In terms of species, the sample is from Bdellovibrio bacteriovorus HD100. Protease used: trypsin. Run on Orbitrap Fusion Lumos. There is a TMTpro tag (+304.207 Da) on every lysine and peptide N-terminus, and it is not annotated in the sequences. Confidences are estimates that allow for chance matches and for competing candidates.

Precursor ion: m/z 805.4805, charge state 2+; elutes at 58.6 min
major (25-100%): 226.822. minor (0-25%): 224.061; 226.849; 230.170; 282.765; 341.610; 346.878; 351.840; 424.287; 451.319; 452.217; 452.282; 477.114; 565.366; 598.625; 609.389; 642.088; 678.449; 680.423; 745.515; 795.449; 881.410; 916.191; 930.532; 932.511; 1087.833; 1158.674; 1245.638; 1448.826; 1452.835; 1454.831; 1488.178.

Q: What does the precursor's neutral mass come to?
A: 1608.946 Da [(m/z − 1.00728) × 2].

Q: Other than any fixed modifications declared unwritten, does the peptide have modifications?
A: Nope.

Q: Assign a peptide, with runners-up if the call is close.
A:
1. FIIHDASAK, 99%

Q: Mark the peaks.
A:
ion	m/z
b2	565.366
b1	452.282
b3	678.449
y6	932.511
y1	451.319
b5	930.532
y4	680.423
y5	795.449
y8	1158.674
a1	424.287
y3	609.389

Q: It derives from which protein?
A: Stress response protein (yhbH, Q6MR69), residues 232 to 240.

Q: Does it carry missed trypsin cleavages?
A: No, none.

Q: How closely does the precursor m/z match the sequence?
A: The calculated m/z comes out at 805.4815, for an error of -1.3 ppm.